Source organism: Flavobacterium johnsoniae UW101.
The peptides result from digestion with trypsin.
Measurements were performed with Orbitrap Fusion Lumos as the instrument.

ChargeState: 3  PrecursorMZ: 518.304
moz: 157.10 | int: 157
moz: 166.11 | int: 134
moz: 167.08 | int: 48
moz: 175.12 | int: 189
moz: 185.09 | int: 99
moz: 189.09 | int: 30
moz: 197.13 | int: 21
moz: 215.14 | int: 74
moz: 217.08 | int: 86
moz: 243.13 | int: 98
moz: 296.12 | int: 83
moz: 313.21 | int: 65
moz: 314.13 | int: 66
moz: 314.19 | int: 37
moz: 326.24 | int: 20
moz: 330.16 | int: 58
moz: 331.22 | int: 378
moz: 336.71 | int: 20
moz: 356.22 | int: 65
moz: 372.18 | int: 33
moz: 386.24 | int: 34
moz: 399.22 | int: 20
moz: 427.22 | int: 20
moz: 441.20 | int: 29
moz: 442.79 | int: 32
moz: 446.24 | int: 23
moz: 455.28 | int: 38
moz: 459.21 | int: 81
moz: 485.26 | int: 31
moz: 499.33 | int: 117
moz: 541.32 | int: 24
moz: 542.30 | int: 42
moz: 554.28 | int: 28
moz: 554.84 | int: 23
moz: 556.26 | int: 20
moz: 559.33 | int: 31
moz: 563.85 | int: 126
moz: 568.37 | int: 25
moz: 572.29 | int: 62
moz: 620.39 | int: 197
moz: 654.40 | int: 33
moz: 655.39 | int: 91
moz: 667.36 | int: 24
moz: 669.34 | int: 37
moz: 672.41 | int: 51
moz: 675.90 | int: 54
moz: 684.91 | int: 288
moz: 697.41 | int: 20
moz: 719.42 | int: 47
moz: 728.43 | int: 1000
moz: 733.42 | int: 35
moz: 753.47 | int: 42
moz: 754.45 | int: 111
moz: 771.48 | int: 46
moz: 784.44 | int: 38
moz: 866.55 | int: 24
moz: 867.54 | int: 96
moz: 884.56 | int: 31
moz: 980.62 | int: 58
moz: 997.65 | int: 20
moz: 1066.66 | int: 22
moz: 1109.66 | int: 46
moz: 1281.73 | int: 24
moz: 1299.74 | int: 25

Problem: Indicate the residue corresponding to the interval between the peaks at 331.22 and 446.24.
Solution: Difference 115.02, in line with aspartate (D) (residue mass 115.03).

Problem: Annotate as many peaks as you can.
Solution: y1 +R at 175.12, y2 +R at 331.22, y2++ at 166.11, y3 +D at 446.24, y4 +I at 559.33, y5 +L at 672.41, y5++ at 336.71, y6 +V at 771.48, y6++ at 386.24, y7 +L at 884.56, y7++ at 442.79, y8 +L at 997.65, y8++ at 499.33, y9++ +E at 563.85, y10++ +I at 620.39, y11++ +E at 684.91, y12++ +S at 728.43, b2 +PS at 185.09, b3 +E at 314.13, b4 +I at 427.22, b5 +E at 556.26, b6 +L at 669.34, y2-H2O at 313.21, y2-NH3 at 314.19, y4-H2O at 541.32, y4-NH3 at 542.30, y5-H2O at 654.40, y5-NH3 at 655.39, y6-H2O at 753.47, y6-NH3 at 754.45, y7-H2O at 866.55, y7-NH3 at 867.54, y8-NH3 at 980.62, y9-NH3 at 1109.66, y9-H2O++ at 554.84, y11-H2O++ at 675.90, y12-H2O++ at 719.42, b2-H2O at 167.08, b3-H2O at 296.12, a2 at 157.10, a4 at 399.22, internal SE-CO at 189.09, internal EI-CO at 215.14, internal SE at 217.08, internal EI at 243.13, internal LLV at 326.24, internal SEI at 330.16, internal IEL at 356.22, internal EIE at 372.18, internal ELLV at 455.28, internal SEIE at 459.21, internal EIEL at 485.26

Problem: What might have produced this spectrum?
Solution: PSEIELLVLIDRR - 99%

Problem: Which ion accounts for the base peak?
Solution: The peak at m/z 728.43 comes from y12++, that is, the last 12 residues (SEIELLVLIDRR), charge 2+.

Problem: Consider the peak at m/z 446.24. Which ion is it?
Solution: The ion y3 gives the peak at m/z 446.24; it corresponds to the last 3 residues (DRR), charge 1+.

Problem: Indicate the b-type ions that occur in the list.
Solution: b2, b3, b4, b5 and b6.